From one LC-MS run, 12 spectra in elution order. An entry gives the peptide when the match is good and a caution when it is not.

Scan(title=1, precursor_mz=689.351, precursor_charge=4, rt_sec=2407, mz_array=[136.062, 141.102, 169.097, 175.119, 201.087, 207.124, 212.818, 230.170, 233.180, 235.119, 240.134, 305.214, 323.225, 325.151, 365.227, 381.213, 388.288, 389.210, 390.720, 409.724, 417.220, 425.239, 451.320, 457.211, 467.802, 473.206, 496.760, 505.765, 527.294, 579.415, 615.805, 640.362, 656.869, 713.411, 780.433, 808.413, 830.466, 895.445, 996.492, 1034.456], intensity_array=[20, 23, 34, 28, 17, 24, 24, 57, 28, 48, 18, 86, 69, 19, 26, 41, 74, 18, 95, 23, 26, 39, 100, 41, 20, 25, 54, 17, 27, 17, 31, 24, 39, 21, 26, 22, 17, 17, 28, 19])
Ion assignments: y1 +K[+304.2071] = 451.320; b7 = 808.413; b8 +S = 895.445; b9 +T = 996.492; b11++ +PH = 615.805; y11-H3PO4++ = 656.869; y12-H3PO4++ = 713.411; y14-H3PO4++ = 830.466; intact tag = 305.214
Candidate sequences:
* [+304.2071]-SGTGSGGSTPHISGPGPGRPSS[+79.9663]K[+304.2071] selected as M+1 (0.55)
* [+304.2071]-SGTGSGGSTPHISGPGPGRPS[+79.9663]SK[+304.2071] selected as M+1 (0.20)
* [+304.2071]-SGTGSGGSTPHIS[+79.9663]GPGPGRPSSK[+304.2071] selected as M+1 (0.15)
Positional isomers that this scan does not fully resolve.

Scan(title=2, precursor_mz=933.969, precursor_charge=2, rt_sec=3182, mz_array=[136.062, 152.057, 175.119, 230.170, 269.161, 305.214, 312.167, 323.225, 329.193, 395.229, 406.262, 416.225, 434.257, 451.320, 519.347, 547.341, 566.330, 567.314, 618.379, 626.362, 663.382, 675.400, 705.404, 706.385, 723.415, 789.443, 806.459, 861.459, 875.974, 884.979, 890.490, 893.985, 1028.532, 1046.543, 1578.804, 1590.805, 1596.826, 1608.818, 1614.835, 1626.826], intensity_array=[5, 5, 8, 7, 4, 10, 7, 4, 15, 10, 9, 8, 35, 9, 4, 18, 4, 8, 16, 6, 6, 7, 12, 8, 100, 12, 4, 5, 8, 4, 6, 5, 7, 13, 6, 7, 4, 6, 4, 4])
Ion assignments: y1 +R = 175.119; y3 +PG = 329.193; y4 +S = 416.225; y6 +PL = 626.362; y7 +P = 723.415; b1 +[+304.2071]-E = 434.257; b2 +L = 547.341; b3 +A = 618.379; b4 +G = 675.400; b5 +N = 789.443; b6 +T = 890.490; y3-NH3 = 312.167; y7-H2O = 705.404; y7-NH3 = 706.385; b8-H3PO4 = 1046.543; a1 = 406.262; a2 = 519.347; prec-H3PO4++ = 884.979; internal PPLS = 395.229; intact tag = 305.214
Candidate sequences:
* [+304.2071]-ELAGNTSS[+79.9663]PPLSPGR (0.85)
* [+304.2071]-ELAGNTS[+79.9663]SPPLSPGR (0.10)
Positional isomers that this scan does not fully resolve.

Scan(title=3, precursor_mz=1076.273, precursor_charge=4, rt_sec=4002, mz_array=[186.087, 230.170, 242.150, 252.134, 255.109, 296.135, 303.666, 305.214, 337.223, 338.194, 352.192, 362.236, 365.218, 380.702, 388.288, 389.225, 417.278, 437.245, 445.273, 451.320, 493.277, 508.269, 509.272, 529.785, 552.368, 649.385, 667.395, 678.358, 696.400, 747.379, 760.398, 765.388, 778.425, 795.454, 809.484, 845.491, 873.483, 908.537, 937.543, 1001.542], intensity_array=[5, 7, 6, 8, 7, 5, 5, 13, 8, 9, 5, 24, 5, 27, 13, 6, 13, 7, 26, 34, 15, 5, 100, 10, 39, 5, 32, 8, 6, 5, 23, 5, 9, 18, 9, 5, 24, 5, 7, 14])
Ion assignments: y1 +K[+304.2071] = 451.320; y2 +T = 552.368; y3 +D = 667.395; y4 +Q = 795.454; y5 +L = 908.537; b1 +[+304.2071]-G = 362.236; b2 +M[+15.9949] = 509.272; b5 +PPG = 760.398; b6 +L = 873.483; b7 +Q = 1001.542; y3-H2O = 649.385; y4-NH3 = 778.425; y4-H2O++ = 389.225; b2-CH4SO = 445.273; b5-CH4SO = 696.400; b6-CH4SO = 809.484; b7-CH4SO = 937.543; a6 = 845.491; internal QG = 186.087; internal LQ = 242.150; internal PPG = 252.134; internal PPGL = 365.218; internal PPGLQ = 493.277; intact tag = 305.214
Candidate sequences:
* [+304.2071]-GM[+15.9949]PPGLQGQS[+79.9663]VSSGSSEIK[+304.2071]SDDEGDENLQDTK[+304.2071] selected as M+1 (0.20)
* [+304.2071]-GM[+15.9949]PPGLQGQSVSSGSSEIK[+304.2071]S[+79.9663]DDEGDENLQDTK[+304.2071] selected as M+1 (0.15)
* [+304.2071]-GM[+15.9949]PPGLQGQSVSS[+79.9663]GSSEIK[+304.2071]SDDEGDENLQDTK[+304.2071] selected as M+1 (0.15)
* [+304.2071]-GM[+15.9949]PPGLQGQSVSSGSS[+79.9663]EIK[+304.2071]SDDEGDENLQDTK[+304.2071] selected as M+1 (0.15)
Positional isomers that this scan does not fully resolve.

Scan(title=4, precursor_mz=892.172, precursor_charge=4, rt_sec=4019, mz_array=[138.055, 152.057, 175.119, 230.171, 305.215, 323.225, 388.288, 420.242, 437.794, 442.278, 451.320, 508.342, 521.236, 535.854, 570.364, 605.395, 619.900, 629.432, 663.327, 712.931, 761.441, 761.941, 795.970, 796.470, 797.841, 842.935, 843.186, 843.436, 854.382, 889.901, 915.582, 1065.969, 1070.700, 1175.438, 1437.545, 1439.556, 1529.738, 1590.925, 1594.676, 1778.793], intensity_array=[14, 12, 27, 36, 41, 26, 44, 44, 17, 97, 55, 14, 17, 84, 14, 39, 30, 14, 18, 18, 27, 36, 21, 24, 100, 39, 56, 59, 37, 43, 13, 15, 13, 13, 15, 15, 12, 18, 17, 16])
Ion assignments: y1 +R = 175.119; y4 +PLG = 442.278; y5++ +K[+304.2071] = 437.794; y7 +PV = 1070.700; y7++ = 535.854; b1 +[+304.2071]-D = 420.242; b3 +NE = 663.327; b10 = 1594.676; b10++ = 797.841; b11++ +L = 854.382; b12 +A = 1778.793; b12++ = 889.901; y8-H3PO4++ = 570.364; y9-H3PO4++ = 619.900; y11-H3PO4++ = 712.931; b16-H3PO4++ = 1065.969; internal PVK[+304.2071] = 629.432; intact tag = 305.215
Candidate sequences:
* [+304.2071]-DNEEREQNC[+57.0215]DLAPS[+79.9663]GEVS[+79.9663]PVK[+304.2071]PLGR selected as M+1 (0.99)

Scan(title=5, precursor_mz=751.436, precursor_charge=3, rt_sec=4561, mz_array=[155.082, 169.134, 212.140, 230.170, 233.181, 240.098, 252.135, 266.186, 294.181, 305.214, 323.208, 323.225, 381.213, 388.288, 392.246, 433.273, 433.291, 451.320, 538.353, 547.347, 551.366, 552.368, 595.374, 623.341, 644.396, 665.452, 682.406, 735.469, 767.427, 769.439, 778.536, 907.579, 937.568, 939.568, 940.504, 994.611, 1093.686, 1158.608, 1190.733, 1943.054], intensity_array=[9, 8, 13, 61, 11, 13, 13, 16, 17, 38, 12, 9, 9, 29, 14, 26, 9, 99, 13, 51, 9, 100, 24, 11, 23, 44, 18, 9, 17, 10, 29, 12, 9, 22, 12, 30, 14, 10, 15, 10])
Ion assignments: y1 +K[+304.2071] = 451.320; y2 +S = 538.353; y3 +G = 595.374; y4 +S = 682.406; y5 +S = 769.439; y7 +GN = 940.504; y9 +FA = 1158.608; b1 +[+304.2071]-Q = 433.273; b2++ +K[+304.2071] = 433.291; b4 +LD = 1093.686; b4++ = 547.347; intact tag = 305.214
Candidate sequences:
* [+304.2071]-QK[+304.2071]LDFAGNSSGSK[+304.2071] selected as M+1 (0.99)

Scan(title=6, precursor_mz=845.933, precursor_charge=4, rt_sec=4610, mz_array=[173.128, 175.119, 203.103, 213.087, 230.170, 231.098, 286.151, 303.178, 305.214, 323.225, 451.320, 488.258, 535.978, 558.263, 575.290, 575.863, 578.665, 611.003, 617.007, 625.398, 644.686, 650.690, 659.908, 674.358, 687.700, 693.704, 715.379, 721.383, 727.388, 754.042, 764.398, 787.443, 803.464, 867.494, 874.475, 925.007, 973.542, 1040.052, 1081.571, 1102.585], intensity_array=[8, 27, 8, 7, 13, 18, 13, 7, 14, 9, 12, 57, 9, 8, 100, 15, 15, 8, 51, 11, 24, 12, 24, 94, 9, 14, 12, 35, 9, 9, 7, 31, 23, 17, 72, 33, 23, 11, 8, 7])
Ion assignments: y1 +R = 175.119; y2 +Q = 303.178; y4 +GQ = 488.258; y5 +S = 575.290; y6 +V = 674.358; y7 +L = 787.443; y8 +S = 874.475; y9 +V = 973.542; y10 +E = 1102.585; b4++ = 575.863; b5++ +V = 625.398; y2-NH3 = 286.151; y5-NH3 = 558.263; b6-H3PO4++ = 659.908; b9-H3PO4++ = 803.464; b10-H3PO4++ = 867.494; b11-H3PO4++ = 925.007; b13-H3PO4++ = 1040.052; internal TE-CO = 203.103; internal TE-H2O = 213.087; internal TE = 231.098; intact tag = 305.214
Candidate sequences:
* [+304.2071]-K[+304.2071]RQEVS[+79.9663]GTEQDTETEVSLVSGQQR selected as M+1 (0.90)
* [+304.2071]-K[+304.2071]RQEVSGT[+79.9663]EQDTETEVSLVSGQQR selected as M+1 (0.10)
Positional isomers that this scan does not fully resolve.

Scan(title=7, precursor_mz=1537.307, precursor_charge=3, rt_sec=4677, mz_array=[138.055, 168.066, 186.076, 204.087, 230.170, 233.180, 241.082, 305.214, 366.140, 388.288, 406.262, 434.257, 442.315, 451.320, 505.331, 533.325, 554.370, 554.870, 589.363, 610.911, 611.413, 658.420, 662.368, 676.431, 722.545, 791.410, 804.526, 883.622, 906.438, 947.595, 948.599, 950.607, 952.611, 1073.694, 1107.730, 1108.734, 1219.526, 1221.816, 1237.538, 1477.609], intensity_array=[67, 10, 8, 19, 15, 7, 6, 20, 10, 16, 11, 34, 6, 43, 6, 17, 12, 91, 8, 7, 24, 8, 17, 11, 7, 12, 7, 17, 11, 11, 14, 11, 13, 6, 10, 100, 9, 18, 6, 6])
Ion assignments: y1 +K[+304.2071] = 451.320; y2 +K[+304.2071] = 883.622; y2++ = 442.315; y4 +PQ = 1108.734; y4++ = 554.870; y5 +I = 1221.816; y5++ = 611.413; b1 +[+304.2071]-E = 434.257; b2 +V = 533.325; b3 +E = 662.368; b4 +E = 791.410; b5 +D = 906.438; b8-H3PO4 = 1219.526; b10-H3PO4 = 1477.609; a1 = 406.262; a2 = 505.331; internal PQK[+304.2071] = 658.420; intact tag = 305.214
Candidate sequences:
* [+304.2071]-EVEEDS[+79.9663]EDEEM[+15.9949]S[+79.9663]EDEDDS[+79.9663]SGEEEVVIPQK[+304.2071]K[+304.2071] (0.25)
* [+304.2071]-EVEEDS[+79.9663]EDEEM[+15.9949]S[+79.9663]EDEDDSS[+79.9663]GEEEVVIPQK[+304.2071]K[+304.2071] (0.20)
* [+304.2071]-EVEEDS[+79.9663]EDEEM[+15.9949]SEDEDDS[+79.9663]S[+79.9663]GEEEVVIPQK[+304.2071]K[+304.2071] (0.20)
* [+304.2071]-EVEEDSEDEEM[+15.9949]S[+79.9663]EDEDDS[+79.9663]S[+79.9663]GEEEVVIPQK[+304.2071]K[+304.2071] (0.15)
Positional isomers that this scan does not fully resolve.

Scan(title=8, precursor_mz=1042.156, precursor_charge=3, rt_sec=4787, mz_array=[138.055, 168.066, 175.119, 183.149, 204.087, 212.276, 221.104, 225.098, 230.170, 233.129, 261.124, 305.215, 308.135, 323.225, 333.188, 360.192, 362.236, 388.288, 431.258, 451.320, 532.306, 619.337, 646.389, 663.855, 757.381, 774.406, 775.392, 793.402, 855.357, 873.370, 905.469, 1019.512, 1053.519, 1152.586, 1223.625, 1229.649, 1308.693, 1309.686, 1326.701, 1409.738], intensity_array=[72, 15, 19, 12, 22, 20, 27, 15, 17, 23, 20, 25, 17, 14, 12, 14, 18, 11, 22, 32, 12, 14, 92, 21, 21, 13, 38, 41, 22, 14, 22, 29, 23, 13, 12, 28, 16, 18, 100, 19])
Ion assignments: y1 +R = 175.119; y3 +GT = 333.188; y6 +SIL = 646.389; y9 +GSD = 905.469; y10 +N = 1019.512; y12 +PI = 1229.649; y13 +P = 1326.701; y13++ = 663.855; b1 +[+304.2071]-G = 362.236; y13-H2O = 1308.693; y13-NH3 = 1309.686; y14-H3PO4 = 1409.738; b2-H3PO4 = 431.258; b3-H3PO4 = 532.306; b4-H3PO4 = 619.337; b6-H3PO4 = 793.402; b6-H2O = 873.370; b8-H3PO4 = 1053.519; b9-H3PO4 = 1152.586; b10-H3PO4 = 1223.625; internal SH = 225.098; internal PY-CO = 233.129; internal PY = 261.124; internal PYV = 360.192; intact tag = 305.215
Candidate sequences:
* [+304.2071]-GS[+79.9663]TSSSPYVAASHT[+79.9663]PPINGSDSILGTR selected as M+1 (0.45)
* [+304.2071]-GSTSSS[+79.9663]PYVAASHT[+79.9663]PPINGSDSILGTR selected as M+1 (0.15)
* [+304.2071]-GSTS[+79.9663]SSPYVAASHT[+79.9663]PPINGSDSILGTR selected as M+1 (0.15)
* [+304.2071]-GST[+79.9663]SSSPYVAASHT[+79.9663]PPINGSDSILGTR selected as M+1 (0.10)
Positional isomers that this scan does not fully resolve.

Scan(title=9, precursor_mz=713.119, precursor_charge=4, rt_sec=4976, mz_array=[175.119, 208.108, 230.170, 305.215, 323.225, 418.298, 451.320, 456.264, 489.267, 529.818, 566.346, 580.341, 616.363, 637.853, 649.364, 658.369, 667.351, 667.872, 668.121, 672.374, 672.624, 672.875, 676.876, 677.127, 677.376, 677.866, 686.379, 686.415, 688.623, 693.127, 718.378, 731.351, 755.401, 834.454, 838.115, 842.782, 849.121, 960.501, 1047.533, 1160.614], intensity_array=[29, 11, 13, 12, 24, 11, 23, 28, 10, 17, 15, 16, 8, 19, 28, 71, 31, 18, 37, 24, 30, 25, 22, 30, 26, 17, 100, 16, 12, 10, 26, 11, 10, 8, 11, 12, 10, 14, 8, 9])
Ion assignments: y1 +R = 175.119; y6 = 731.351; y13++ = 718.378; b1 +[+304.2071]-L = 418.298; b7++ = 529.818; b8++ +T = 580.341; y6-CH4SO = 667.351; y13-CH4SO++ = 686.379; b3-NH3 = 686.415; b10-H3PO4++ = 658.369; intact tag = 305.215
Candidate sequences:
* [+304.2071]-LRELAGNTSS[+79.9663]PPLSPGRPSPM[+15.9949]QR selected as M+1 (0.80)
* [+304.2071]-LRELAGNTS[+79.9663]SPPLSPGRPSPM[+15.9949]QR selected as M+1 (0.05)
Positional isomers that this scan does not fully resolve.

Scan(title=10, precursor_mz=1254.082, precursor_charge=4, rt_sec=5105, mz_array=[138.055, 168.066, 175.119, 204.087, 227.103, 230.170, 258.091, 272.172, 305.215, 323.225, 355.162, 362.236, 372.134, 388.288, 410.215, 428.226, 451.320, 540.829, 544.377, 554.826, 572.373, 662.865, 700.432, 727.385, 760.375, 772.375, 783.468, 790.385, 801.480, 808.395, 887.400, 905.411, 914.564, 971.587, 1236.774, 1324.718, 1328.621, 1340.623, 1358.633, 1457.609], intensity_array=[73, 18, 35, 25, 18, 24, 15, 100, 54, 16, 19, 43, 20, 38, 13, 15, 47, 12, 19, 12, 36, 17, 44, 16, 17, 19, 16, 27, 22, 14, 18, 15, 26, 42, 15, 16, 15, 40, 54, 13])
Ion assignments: y1 +R = 175.119; y2 +P = 272.172; b1 +[+304.2071]-G = 362.236; b3 +PI = 572.373; b4 +Q = 700.432; b5 +T = 801.480; b6 +L = 914.564; b7 +G = 971.587; b8++ +H = 554.826; b10 +TD = 1324.718; b10++ = 662.865; b11++ +E = 727.385; y4-H3PO4 = 428.226; y7-H3PO4 = 790.385; y8-H3PO4 = 905.411; y12-H3PO4 = 1358.633; b5-H2O = 783.468; a3 = 544.377; internal PE = 227.103; internal PC[+57.0215] = 258.091; internal QPE = 355.162; internal PC[+57.0215]N = 372.134; intact tag = 305.215
Candidate sequences:
* [+304.2071]-GPIQTLGHTDESAS[+79.9663]DK[+304.2071]GPTQM[+15.9949]PC[+57.0215]NSLQPEQVDSFQSS[+79.9663]PR selected as M+2 (0.20)
* [+304.2071]-GPIQTLGHTDESASDK[+304.2071]GPTQM[+15.9949]PC[+57.0215]NS[+79.9663]LQPEQVDSFQSS[+79.9663]PR selected as M+2 (0.20)
* [+304.2071]-GPIQTLGHTDES[+79.9663]ASDK[+304.2071]GPTQM[+15.9949]PC[+57.0215]NSLQPEQVDSFQSS[+79.9663]PR selected as M+2 (0.20)
* [+304.2071]-GPIQTLGHTDESASDK[+304.2071]GPT[+79.9663]QM[+15.9949]PC[+57.0215]NSLQPEQVDSFQSS[+79.9663]PR selected as M+2 (0.15)
Positional isomers that this scan does not fully resolve.

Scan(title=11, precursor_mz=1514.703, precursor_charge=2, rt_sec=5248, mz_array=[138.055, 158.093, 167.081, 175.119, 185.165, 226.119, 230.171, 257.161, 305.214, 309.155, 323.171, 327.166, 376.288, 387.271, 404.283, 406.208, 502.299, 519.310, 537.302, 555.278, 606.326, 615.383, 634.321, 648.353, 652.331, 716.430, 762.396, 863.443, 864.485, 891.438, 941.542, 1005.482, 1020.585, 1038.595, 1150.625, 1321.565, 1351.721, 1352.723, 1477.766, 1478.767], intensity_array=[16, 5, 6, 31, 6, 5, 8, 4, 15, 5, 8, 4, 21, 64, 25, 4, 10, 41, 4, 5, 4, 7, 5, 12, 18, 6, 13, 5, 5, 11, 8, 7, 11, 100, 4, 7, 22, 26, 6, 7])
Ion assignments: y1 +R = 175.119; y3 +LV = 387.271; y4 +D = 502.299; y5 +L = 615.383; y6 +T = 716.430; y8 +PQ = 941.542; y9 +P = 1038.595; y12 +PSE = 1351.721; b1 +[+304.2071]-V = 404.283; b2 +D = 519.310; b3 +E = 648.353; b4 +N = 762.396; b5 +E = 891.438; b6 +N = 1005.482; y1-NH3 = 158.093; y2-NH3 = 257.161; y9-H2O = 1020.585; y14-H3PO4 = 1477.766; b9-H2O = 1321.565; a1 = 376.288; a5 = 863.443; internal PQ = 226.119; internal PQT-H2O = 309.155; internal PPQ = 323.171; internal PQT = 327.166; internal PPQTL = 537.302; internal PQTLD = 555.278; internal PPQTLD = 652.331; intact tag = 305.214; y12 isotope = 1352.723; y14-H3PO4 isotope = 1478.767
Candidate sequences:
* [+304.2071]-VDENENC[+57.0215]SSLGS[+79.9663]PSEPPQTLDLVR selected as M+1 (0.80)
* [+304.2071]-VDENENC[+57.0215]S[+79.9663]SLGSPSEPPQTLDLVR selected as M+1 (0.10)
* [+304.2071]-VDENENC[+57.0215]SS[+79.9663]LGSPSEPPQTLDLVR selected as M+1 (0.05)
Positional isomers that this scan does not fully resolve.

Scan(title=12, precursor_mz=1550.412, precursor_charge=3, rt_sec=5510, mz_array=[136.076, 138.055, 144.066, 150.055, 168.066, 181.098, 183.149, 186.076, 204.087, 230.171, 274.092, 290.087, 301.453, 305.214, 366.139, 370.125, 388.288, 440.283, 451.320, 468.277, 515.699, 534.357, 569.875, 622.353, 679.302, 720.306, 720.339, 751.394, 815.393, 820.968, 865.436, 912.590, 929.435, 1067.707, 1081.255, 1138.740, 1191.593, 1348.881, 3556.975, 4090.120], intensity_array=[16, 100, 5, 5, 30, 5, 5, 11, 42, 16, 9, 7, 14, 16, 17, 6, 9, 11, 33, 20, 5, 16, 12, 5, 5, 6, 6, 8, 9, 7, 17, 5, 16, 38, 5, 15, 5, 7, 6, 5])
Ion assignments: y1 +K[+304.2071] = 451.320; y4 +PSK[+304.2071] = 1067.707; y4++ = 534.357; y5 +A = 1138.740; y5++ = 569.875; y7 +PI = 1348.881; b1 +[+304.2071]-Y = 468.277; b4 +M[+15.9949]AE = 815.393; b5 +N = 929.435; b3-CH4SO = 622.353; b4-CH4SO = 751.394; b5-CH4SO = 865.436; a1 = 440.283; immonium Y = 136.076; intact tag = 305.214
Candidate sequences:
* [+304.2071]-YM[+15.9949]AENPT[+79.9663]AGVVQEEEEDNLEYDSDGNPIAPSK[+304.2071]K[+304.2071] selected as M+1 (0.25)
* [+304.2071]-YM[+15.9949]AENPTAGVVQEEEEDNLEYDS[+79.9663]DGNPIAPSK[+304.2071]K[+304.2071] selected as M+1 (0.25)
Positional isomers that this scan does not fully resolve.

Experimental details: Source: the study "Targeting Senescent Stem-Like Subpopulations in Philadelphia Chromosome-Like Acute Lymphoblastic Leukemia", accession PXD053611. Sample origin: Mus musculus. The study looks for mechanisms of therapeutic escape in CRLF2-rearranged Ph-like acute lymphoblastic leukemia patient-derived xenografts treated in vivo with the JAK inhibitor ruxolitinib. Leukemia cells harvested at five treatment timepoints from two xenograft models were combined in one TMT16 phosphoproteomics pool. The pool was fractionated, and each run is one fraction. Recorded for this sample: run type: fraction series; material: leukemia cells from xenograft; health: CRLF2-rearranged Ph-like B-cell acute lymphoblastic leukemia; treatment: ruxolitinib in vivo; extract: TiO2 phosphopeptide enrichment; mixed channels: ruxolitinib 0, 3, 7, 28, 56 days in two xenograft models; fraction: 20. The peptides result from digestion with trypsin. How were the spectra acquired? On Q Exactive HF, using HCD.